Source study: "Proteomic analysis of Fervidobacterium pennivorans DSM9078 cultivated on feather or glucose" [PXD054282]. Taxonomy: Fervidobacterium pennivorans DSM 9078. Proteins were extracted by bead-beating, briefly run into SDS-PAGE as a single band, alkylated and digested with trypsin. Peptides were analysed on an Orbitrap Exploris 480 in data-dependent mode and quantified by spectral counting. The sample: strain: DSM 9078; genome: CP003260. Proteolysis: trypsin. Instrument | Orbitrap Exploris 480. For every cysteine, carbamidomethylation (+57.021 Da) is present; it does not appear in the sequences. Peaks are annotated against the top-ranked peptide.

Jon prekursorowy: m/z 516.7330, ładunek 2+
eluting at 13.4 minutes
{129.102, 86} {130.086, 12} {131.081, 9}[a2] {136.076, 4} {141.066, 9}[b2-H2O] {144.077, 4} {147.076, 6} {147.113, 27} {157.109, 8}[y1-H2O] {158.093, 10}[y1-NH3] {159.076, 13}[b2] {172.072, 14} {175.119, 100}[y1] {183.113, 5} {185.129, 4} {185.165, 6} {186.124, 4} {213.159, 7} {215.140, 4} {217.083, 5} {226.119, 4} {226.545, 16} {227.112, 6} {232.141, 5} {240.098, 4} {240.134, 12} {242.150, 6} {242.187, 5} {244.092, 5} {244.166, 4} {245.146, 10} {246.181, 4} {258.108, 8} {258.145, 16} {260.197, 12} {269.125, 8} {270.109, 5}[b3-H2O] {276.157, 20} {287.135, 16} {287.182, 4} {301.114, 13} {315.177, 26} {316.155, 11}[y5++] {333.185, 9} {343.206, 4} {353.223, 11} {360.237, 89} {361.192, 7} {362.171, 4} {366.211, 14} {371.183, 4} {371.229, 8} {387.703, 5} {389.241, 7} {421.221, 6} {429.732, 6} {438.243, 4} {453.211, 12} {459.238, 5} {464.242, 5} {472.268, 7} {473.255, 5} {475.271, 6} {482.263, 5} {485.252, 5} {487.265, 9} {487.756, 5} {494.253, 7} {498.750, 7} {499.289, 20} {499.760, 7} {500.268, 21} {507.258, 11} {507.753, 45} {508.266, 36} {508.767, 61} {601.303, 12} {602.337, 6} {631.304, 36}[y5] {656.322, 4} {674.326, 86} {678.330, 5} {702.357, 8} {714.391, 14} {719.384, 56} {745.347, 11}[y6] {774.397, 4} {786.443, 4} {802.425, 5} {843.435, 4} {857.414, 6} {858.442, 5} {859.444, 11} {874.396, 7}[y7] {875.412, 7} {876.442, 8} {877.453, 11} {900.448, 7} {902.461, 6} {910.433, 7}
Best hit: ASENPEETR
Certainty: 0.95
Chemical formula: C40H65N13O19 | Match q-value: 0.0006 | Taxon: Fervidobacterium pennivorans | Precursor neutral mass: 1031.451 Da | Order taken from the database: A1-S2, P5-T8